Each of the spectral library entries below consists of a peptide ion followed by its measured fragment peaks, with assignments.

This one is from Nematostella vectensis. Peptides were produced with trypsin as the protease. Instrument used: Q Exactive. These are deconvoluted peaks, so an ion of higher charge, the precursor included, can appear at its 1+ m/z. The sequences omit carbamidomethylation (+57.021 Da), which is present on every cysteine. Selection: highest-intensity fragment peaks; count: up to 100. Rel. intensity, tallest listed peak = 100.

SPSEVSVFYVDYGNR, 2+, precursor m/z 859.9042
[120.081,31%] [immonium F], [120.401,3%], [129.102,45%], [130.086,6%], [136.076,13%] [immonium Y], [141.102,17%], [143.888,3%], [147.113,6%]
[147.807,3%], [157.097,17%] [a2], [169.097,20%] [internal VS-H2O], [175.119,4%] [y1], [185.093,26%] [b2], [187.107,3%] [internal VS], [199.071,4%] [internal SE-H2O], [204.134,14%]
[205.014,3%], [212.103,14%], [217.081,6%] [internal SE], [217.133,5%], [245.129,6%], [254.113,17%] [b3-H2O], [272.125,7%] [b3], [296.126,4%] [internal PSE-H2O]
[314.134,19%] [internal PSE], [316.164,5%], [327.172,3%], [333.177,7%], [365.145,5%], [383.155,25%] [b4-H2O], [385.167,3%], [401.167,26%] [b4]
[413.205,13%] [internal PSEV], [434.228,6%], [472.241,16%] [a5], [482.223,5%] [b5-H2O], [500.236,19%] [b5], [509.245,58%] [y4], [531.277,54%], [551.242,7%]
[569.259,8%] [b6-H2O], [587.262,5%] [b6], [624.270,13%] [y5], [668.332,5%] [b7-H2O], [701.386,9%], [723.341,14%] [y6], [729.371,3%], [796.469,5%]
[805.895,4%], [865.443,4%], [886.406,30%] [y7], [1027.507,4%], [1033.472,68%] [y8], [1039.526,4%], [1065.505,5%], [1132.547,30%] [y9]
[1167.603,4%], [1219.573,100%] [y10], [1303.583,7%], [1318.647,40%] [y11], [1402.622,6%], [1447.681,4%] [y12], [1534.726,10%] [y13]
Est. probability: 0.99